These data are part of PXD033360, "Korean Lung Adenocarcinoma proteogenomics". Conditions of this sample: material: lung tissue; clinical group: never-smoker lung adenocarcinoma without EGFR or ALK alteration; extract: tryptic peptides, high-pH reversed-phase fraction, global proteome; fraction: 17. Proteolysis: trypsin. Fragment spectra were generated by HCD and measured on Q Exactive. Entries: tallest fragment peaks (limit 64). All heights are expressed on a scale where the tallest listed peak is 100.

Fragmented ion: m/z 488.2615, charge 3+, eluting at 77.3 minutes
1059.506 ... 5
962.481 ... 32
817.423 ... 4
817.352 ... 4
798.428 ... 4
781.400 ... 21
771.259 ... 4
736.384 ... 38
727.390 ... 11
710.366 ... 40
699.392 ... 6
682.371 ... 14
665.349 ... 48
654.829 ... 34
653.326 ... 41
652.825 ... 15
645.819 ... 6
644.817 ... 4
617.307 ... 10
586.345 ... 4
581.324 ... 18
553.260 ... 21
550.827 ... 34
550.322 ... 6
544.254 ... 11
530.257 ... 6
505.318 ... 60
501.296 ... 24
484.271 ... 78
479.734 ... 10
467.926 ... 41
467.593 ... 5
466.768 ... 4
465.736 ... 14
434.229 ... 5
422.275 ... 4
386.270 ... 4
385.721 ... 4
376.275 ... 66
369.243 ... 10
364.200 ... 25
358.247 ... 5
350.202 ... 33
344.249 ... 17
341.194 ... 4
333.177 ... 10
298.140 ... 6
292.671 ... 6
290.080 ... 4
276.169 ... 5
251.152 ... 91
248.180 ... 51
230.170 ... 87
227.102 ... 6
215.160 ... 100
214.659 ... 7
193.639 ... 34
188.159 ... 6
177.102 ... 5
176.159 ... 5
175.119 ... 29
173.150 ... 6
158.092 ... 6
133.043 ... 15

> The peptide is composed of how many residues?
8 residues long.

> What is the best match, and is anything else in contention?
(tmt)-RDPEAC(cam)EK(tmt), confident

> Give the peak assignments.
133.043 = immonium C(cam) | 193.639 = b1^2 | 227.102 = int PE | 230.170 = cleaved tag | 251.152 = b2^2 | 290.080 = int C(cam)E | 298.140 = int PEA | 333.177 = y3^2 | 364.200 = b4^2 | 376.275 = y1 | 386.270 = b1 | 479.734 = b6^2 | 484.271 = b2-NH3 | 501.296 = b2 | 505.318 = y2 | 530.257 = y7-H2O^2 | 544.254 = b7^2 | 581.324 = b3-NH3 | 665.349 = y3 | 710.366 = b4-NH3 | 727.390 = b4 | 736.384 = y4 | 781.400 = b5-NH3 | 798.428 = b5 | 962.481 = y6

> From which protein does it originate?
Transducin beta-like protein 3 (TBL3, Q12788), residues 691 to 698.

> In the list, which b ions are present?
b1, b2, b4, b5, b6 and b7.

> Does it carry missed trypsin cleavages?
1, on the C-terminal side of R1.

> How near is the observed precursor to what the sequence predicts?
Theoretical m/z = 488.2623, thus error = -1.7 ppm.